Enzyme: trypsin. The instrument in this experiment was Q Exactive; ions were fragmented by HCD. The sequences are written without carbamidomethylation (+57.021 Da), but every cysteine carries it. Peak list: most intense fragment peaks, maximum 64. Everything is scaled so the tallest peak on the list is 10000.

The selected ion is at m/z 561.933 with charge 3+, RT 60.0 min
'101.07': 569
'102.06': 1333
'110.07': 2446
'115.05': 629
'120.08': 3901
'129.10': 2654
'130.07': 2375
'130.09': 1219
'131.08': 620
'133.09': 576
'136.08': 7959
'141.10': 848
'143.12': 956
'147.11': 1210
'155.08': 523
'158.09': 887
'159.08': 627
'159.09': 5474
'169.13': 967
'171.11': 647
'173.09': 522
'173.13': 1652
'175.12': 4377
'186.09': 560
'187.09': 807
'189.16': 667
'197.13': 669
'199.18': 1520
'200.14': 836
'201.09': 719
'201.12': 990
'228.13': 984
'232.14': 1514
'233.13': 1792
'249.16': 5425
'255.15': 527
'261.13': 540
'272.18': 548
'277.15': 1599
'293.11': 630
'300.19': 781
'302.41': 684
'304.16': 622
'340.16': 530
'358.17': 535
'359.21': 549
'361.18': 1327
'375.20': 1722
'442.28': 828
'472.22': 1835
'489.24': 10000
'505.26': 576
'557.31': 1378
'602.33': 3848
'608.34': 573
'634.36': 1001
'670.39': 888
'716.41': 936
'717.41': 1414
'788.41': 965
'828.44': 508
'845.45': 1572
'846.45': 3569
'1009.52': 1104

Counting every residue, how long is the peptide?
The peptide has 12 residues.

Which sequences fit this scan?
M[Oxidation]LK[GG]DYDWINAER
Assignment confidence: 0.99

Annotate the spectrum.
y1+ 175.12, y2+ 304.16, y3+ 375.20, y4+ 489.24, y5+ 602.33, y6+ 788.41, b2+ 261.13, y1-NH3+ 158.09, y3-NH3+ 358.17, y4-NH3+ 472.22, b2-CH4SO+ 197.13, a2+ 233.13, int(AE-CO) 173.09, int(NA) 186.09, int(IN-CO) 200.14, int(AE) 201.09, int(IN) 228.13, immonium E 102.06, immonium Y 136.08, immonium W 159.09

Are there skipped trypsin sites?
None were missed.